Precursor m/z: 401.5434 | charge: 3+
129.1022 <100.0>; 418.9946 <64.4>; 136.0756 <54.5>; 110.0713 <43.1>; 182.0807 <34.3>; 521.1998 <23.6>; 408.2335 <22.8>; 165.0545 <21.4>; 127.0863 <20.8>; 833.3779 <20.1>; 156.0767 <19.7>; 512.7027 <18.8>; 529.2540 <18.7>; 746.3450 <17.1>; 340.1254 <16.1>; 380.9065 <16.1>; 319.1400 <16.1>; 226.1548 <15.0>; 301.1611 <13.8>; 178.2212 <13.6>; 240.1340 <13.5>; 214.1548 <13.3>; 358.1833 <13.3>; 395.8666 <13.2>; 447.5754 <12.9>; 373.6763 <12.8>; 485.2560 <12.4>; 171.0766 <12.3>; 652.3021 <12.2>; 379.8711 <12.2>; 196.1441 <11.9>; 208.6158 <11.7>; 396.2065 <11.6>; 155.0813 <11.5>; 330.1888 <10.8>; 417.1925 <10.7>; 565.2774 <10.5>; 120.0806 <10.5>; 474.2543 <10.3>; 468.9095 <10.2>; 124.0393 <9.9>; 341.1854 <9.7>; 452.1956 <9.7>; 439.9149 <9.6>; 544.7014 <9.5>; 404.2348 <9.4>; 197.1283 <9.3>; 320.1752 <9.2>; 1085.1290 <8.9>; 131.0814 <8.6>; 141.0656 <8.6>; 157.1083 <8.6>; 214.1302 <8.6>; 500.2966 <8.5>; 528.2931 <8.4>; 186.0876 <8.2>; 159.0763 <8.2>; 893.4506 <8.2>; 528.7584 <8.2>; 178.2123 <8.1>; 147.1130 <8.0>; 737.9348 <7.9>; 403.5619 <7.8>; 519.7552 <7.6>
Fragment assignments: 136.0756 -> immonium Y; 110.0713 -> immonium H; 182.0807 -> y1; 521.1998 -> y4; 833.3779 -> y7; 529.2540 -> y9-NH3++; 746.3450 -> y6; 340.1254 -> int SDH; 319.1400 -> y2; 240.1340 -> b2-NH3; 395.8666 -> prec-NH3+++; 373.6763 -> y6++; 417.1925 -> y7++; 120.0806 -> b2-H2O++; 528.7584 -> y9-H2O++
First choice: KQISPKSDHY [99%]
Formula: C53H83N15O17 | Theoretical neutral mass: 1201.6091 Da | Precursor mass error: -0.6 ppm | Share of listed intensity explained: 31% | Protein: Palladin (PALLD, Q8WX93) | Protein's organism: Homo sapiens | Order not shown by the fragments: K1-I3, P5-K6, S7-D8

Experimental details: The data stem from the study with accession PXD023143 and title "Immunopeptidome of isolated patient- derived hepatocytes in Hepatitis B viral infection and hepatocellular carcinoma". The sample was obtained from Homo sapiens. The sample: extract: HLA-I bound peptides (immunoprecipitation). Proteolytic digestion was not part of the sample preparation. Instrument and fragmentation method: Orbitrap Fusion Lumos, HCD.